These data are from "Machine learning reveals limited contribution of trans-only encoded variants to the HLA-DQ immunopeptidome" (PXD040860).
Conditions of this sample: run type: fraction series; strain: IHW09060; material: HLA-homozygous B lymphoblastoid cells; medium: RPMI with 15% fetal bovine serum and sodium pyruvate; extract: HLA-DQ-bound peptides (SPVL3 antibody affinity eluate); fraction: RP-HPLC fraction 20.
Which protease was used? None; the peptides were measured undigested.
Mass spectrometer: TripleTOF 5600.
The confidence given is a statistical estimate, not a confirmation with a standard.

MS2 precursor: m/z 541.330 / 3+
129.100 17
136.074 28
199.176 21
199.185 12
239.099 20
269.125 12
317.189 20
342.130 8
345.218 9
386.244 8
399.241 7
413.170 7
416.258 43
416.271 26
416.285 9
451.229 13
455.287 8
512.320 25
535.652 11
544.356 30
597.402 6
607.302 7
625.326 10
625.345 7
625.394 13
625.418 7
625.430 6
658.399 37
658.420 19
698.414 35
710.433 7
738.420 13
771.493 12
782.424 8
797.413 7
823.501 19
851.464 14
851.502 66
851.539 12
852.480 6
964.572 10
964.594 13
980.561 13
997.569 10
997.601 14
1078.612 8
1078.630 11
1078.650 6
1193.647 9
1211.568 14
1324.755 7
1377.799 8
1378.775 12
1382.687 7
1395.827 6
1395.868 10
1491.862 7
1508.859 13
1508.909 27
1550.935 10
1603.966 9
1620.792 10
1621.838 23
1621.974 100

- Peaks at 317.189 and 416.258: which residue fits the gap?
  They sit 99.069 apart, and that matches valine (V) (residue mass 99.068).

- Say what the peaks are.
  317.189 -> y3 +ARA, 416.258 -> y4 +V, 544.356 -> y5 +K, 658.399 -> y6 +N, 771.493 -> y7 +L, 386.244 -> y7++, 997.569 -> y9 +PE, 1395.827 -> y12 +ERI, 698.414 -> y12++, 1508.909 -> y13 +I, 512.320 -> b4, 625.394 -> b5 +I, 851.502 -> b7 +PE, 964.572 -> b8 +L, 1078.630 -> b9 +N, 399.241 -> y4-NH3, 980.561 -> y9-NH3, 1377.799 -> y12-H2O, 1378.775 -> y12-NH3, 1491.862 -> y13-NH3, 199.176 -> a2, 597.402 -> a5, 823.501 -> a7, 535.652 -> p-NH3+++, 1621.974 -> p

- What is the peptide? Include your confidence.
  LIERIPELNKVARA
Certainty: high

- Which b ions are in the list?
  b4, b5, b7, b8 and b9.